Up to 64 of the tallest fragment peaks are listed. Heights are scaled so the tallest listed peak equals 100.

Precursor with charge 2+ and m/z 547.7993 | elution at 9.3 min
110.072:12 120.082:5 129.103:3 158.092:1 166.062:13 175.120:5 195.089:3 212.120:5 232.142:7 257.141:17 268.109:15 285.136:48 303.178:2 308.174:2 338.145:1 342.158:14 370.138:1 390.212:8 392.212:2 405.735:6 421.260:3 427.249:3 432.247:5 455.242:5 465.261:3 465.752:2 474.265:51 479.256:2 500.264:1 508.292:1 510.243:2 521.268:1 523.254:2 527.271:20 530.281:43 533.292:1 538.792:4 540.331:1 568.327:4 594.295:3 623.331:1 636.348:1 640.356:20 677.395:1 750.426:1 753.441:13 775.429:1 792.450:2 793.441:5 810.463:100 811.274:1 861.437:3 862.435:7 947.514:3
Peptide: FHGLLHSGAR [near certain, 99%]
Molecular formula: C49H75N17O12
Calculated monoisotopic mass: 1093.5781 Da
Precursor error: +5.4 ppm
Cleavages seen: 8 of 9
Organism: Acididesulfobacillus acetoxydans
Order not fixed by the main ion series: G8-A9
Fragment ions: 110.072 (immonium H), 120.082 (immonium F), 158.092 (y1-NH3), 175.120 (y1), 195.089 (int(HG)), 257.141 (a2), 285.136 (b2), 303.178 (y3), 308.174 (int(HGL)), 342.158 (b3), 390.212 (y4), 405.735 (y8²⁺), 421.260 (int(HGLL)), 427.249 (a4), 455.242 (b4), 465.261 (y9-H2O²⁺), 465.752 (y9-NH3²⁺), 474.265 (y9²⁺), 510.243 (y5-NH3), 527.271 (y5), 538.792 (precursor-H2O²⁺), 540.331 (a5), 568.327 (b5), 623.331 (y6-NH3), 640.356 (y6), 753.441 (y7), 792.450 (y8-H2O), 793.441 (y8-NH3), 810.463 (y8), 947.514 (y9)

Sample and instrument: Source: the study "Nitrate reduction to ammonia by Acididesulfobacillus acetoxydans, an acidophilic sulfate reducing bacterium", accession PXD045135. Source organism: Acididesulfobacillus acetoxydans. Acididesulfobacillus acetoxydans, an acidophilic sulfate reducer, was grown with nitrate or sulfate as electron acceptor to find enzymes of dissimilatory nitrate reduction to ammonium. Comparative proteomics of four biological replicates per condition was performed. Recorded for this sample: strain: DSM 29876; material: cells; medium: anoxic basal medium with glycerol and yeast extract; time: mid-exponential phase; treatment: sulfate as electron acceptor (20 mM sulfate). Digestion was done with trypsin. The spectra come from Orbitrap Exploris 480, and fragmentation was by HCD.